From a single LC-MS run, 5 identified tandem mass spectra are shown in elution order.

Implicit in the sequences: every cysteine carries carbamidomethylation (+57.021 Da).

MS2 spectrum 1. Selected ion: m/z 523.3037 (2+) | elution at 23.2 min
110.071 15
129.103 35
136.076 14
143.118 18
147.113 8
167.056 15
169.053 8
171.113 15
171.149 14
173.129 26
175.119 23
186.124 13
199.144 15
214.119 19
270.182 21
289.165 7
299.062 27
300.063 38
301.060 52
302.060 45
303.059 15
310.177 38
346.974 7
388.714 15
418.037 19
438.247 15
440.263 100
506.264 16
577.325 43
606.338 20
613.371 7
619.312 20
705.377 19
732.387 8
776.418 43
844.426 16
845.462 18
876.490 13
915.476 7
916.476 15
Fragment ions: 175.119 -> y1 | 440.263 -> y4 | 577.325 -> y5 | 289.165 -> y5^2+ | 705.377 -> y6 | 776.418 -> y7 | 388.714 -> y7^2+ | 438.247 -> y8^2+ | 171.113 -> b2 | 270.182 -> b3 | 606.338 -> b6 | 143.118 -> a2 | 110.071 -> imm. H
ID: GLVAQHPPAR (confident)
Formula: C46H76N16O12
Share of listed intensity explained: 40%
Order taken from the database: G1-L2, P7-A9

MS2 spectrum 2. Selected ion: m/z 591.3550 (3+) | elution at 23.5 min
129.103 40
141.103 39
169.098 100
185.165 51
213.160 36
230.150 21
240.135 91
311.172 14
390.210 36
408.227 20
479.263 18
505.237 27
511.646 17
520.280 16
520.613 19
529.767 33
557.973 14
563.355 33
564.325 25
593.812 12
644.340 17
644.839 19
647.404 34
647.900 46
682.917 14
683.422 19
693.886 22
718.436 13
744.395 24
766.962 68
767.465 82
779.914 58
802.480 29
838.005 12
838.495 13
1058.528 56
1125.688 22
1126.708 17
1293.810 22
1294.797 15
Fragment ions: 1125.688 -> y10 | 563.355 -> y10^2+ | 1293.810 -> y12 | 647.404 -> y12^2+ | 682.917 -> y13^2+ | 718.436 -> y14^2+ | 766.962 -> y15^2+ | 511.646 -> y15^3+ | 802.480 -> y16^2+ | 838.005 -> y17^2+ | 169.098 -> b2 | 240.135 -> b3 | 408.227 -> b5 | 479.263 -> b6 | 744.395 -> b9 | 129.103 -> y1-18 | 390.210 -> b5-18 | 141.103 -> a2 | 230.150 -> internal KT | 311.172 -> internal AAPA | 647.900 -> y12^2+ isotope | 683.422 -> y13^2+ isotope | 767.465 -> y15^2+ isotope
ID: PAAPAAPAPAEKTPVKKK (probable)
Formula: C81H138N22O22
Share of listed intensity explained: 64%
Order taken from the database: P7-A8, A10-K18

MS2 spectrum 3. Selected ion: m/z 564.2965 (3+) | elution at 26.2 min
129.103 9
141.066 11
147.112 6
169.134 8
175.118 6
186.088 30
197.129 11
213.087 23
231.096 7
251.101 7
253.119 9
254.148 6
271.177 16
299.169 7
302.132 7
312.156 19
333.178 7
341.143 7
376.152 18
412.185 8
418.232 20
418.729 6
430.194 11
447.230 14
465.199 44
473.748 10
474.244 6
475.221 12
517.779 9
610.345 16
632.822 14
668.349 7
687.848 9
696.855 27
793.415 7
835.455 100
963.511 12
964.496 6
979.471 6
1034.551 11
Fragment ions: 175.118 -> y1 | 610.345 -> y5 | 835.455 -> y7 | 418.232 -> y7^2+ | 963.511 -> y8 | 1034.551 -> y9 | 517.779 -> y9^2+ | 632.822 -> y11^2+ | 668.349 -> y12^2+ | 696.855 -> y13^2+ | 186.088 -> b3 | 299.169 -> b4 | 473.748 -> y8-17^2+ | 687.848 -> y13-18^2+ | 271.177 -> a4 | 213.087 -> internal TE-18 | 231.096 -> internal TE | 430.194 -> internal TEAQ
ID: GGALGATEAQPQGHLQR (confident)
Formula: C70H115N25O24
Share of listed intensity explained: 59%
Order taken from the database: G1-A3, T7-E8, P11-Q12, G13-Q16

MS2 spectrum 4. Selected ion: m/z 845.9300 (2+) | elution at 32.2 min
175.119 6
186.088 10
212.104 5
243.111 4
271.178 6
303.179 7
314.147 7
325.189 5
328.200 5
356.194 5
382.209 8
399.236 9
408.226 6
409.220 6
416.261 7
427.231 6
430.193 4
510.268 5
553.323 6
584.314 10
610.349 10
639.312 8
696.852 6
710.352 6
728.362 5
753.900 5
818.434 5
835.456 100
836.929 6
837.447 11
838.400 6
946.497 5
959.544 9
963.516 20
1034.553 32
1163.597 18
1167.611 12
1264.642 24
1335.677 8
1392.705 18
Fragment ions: 175.119 -> y1 | 303.179 -> y2 | 416.261 -> y3 | 553.323 -> y4 | 610.349 -> y5 | 835.456 -> y7 | 963.516 -> y8 | 1034.553 -> y9 | 1163.597 -> y10 | 1264.642 -> y11 | 1335.677 -> y12 | 1392.705 -> y13 | 696.852 -> y13^2+ | 186.088 -> b3 | 356.194 -> b5 | 427.231 -> b6 | 728.362 -> b9 | 399.236 -> y3-17 | 818.434 -> y7-17 | 946.497 -> y8-17 | 409.220 -> b6-18 | 510.268 -> b7-18 | 639.312 -> b8-18 | 710.352 -> b9-18 | 838.400 -> b10-18 | 328.200 -> a5 | 836.929 -> precursor-18^2+ | 430.193 -> internal TEAQ
ID: GGALGATEAQPQGHLQR (probable)
Formula: C70H115N25O24
Share of listed intensity explained: 80%
Order taken from the database: G1-A3, P11-Q12

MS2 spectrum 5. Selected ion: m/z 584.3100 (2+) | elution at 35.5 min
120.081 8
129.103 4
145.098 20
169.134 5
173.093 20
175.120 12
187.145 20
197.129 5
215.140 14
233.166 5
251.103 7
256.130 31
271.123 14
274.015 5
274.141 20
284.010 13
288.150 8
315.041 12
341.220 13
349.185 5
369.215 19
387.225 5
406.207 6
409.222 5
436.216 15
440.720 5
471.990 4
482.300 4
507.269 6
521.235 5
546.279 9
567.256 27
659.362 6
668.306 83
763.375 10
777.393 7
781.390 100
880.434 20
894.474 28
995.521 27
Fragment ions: 175.120 -> y1 | 349.185 -> y3 | 436.216 -> y4 | 567.256 -> y5 | 668.306 -> y6 | 781.390 -> y7 | 894.474 -> y8 | 995.521 -> y9 | 173.093 -> b2 | 274.141 -> b3 | 387.225 -> b4 | 763.375 -> y7-18 | 256.130 -> b3-18 | 369.215 -> b4-18 | 482.300 -> b5-18 | 145.098 -> a2 | 187.145 -> internal TI-28 | 197.129 -> internal TI-18 | 215.140 -> internal TI
ID: TATILTMSSSR (confident)
Formula: C47H86N14O18S
Share of listed intensity explained: 74%
Order taken from the database: T1-A2

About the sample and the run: Organism of origin: Homo sapiens. MS/MS fragmentation: HCD.